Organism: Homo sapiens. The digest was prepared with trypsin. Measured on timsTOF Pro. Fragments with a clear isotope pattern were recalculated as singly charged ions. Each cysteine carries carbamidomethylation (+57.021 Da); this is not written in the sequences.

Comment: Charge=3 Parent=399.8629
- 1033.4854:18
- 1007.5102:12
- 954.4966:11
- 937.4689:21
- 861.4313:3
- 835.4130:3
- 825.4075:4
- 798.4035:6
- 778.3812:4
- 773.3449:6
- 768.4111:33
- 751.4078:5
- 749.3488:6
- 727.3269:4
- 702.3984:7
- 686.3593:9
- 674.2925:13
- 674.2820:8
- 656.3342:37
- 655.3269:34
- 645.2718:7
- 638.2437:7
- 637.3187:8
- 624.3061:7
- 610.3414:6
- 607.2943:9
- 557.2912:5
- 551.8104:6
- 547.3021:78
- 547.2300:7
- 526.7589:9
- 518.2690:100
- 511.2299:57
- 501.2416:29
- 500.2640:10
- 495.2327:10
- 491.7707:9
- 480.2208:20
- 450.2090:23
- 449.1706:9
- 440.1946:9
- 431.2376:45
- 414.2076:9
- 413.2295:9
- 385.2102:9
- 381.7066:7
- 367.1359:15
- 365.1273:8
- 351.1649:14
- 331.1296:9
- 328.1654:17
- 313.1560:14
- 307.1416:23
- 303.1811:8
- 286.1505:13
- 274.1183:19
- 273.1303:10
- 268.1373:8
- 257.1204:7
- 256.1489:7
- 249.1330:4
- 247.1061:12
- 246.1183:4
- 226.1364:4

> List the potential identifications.
ENWLHSQQR, probability 99%

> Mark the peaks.
286.15 -> y2-NH3, 303.18 -> y2, 328.17 -> y5++, 413.23 -> y3-H2O, 414.21 -> y3-NH3, 431.24 -> y3, 500.26 -> y4-H2O, 501.24 -> y4-NH3, 518.27 -> y4, 637.32 -> y5-H2O, 655.33 -> y5, 768.41 -> y6, 937.47 -> y7-NH3, 954.50 -> y7

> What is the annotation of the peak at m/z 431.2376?
Ion: y3. m/z: 431.2376. Corresponds to the last 3 residues (QQR), charge 1+.